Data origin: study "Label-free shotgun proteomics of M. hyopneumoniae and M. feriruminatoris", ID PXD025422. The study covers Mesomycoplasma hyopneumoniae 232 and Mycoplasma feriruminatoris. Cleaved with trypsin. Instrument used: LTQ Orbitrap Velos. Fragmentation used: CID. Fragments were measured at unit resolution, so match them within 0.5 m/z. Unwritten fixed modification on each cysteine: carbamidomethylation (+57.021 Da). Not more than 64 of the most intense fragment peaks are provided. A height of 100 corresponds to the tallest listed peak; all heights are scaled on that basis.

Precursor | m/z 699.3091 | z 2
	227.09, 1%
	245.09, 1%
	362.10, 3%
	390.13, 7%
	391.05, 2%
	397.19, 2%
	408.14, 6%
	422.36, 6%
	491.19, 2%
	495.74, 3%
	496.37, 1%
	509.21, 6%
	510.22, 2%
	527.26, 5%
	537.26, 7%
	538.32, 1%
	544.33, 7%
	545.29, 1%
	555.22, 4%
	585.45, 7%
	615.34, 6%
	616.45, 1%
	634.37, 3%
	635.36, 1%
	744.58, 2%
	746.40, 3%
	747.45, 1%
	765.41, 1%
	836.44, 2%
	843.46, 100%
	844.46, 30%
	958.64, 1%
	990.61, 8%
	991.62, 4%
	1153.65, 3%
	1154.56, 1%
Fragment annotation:
- 397.19: y(3)
- 544.33: y(4)
- 615.34: y(5)
- 746.40: y(6)
- 843.46: y(7)
- 422.36: y(7)++
- 990.61: y(8)
- 495.74: y(8)++
- 1153.65: y(9)
- 245.09: b(2)
- 408.14: b(3)
- 555.22: b(4)
- 227.09: b(2)-H2O
- 390.13: b(3)-H2O
- 537.26: b(4)-H2O
- 634.37: b(5)-H2O
- 391.05: b(3)-H2O M+1
- 538.32: b(4)-H2O M+1
- 545.29: y(4) M+1
- 616.45: y(5) M+1
- 635.36: b(5)-H2O M+1
- 747.45: y(6) M+1
- 844.46: y(7) M+1
- 991.62: y(8) M+1
- 1154.56: y(9) M+1
Peptide call: EDYFPMAFSYK
Confidence: high
Molecular formula: C67H88N12O19S
Mass error: +1.9 ppm
Explained intensity: 87%
Bond coverage: 7 of 10
From protein: Protein p97 cilium adhesin (P97, Q601L9)
Residues: 902-912
Organism: Mesomycoplasma hyopneumoniae
Order not shown by the fragments: E1-D2, S9-K11